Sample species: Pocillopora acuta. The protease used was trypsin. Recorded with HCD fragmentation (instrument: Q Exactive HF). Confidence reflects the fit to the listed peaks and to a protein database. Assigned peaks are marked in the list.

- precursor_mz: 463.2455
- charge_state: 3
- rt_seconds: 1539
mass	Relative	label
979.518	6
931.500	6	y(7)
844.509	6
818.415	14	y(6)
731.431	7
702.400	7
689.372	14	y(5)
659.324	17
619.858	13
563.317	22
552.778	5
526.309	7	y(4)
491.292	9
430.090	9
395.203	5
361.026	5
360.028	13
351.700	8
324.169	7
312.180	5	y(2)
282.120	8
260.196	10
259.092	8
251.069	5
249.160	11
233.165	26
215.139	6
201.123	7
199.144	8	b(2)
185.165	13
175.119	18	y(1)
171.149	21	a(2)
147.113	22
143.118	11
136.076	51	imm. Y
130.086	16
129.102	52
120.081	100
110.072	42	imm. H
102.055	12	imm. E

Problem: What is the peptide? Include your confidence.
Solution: VVEEIEYTIHR [near certain]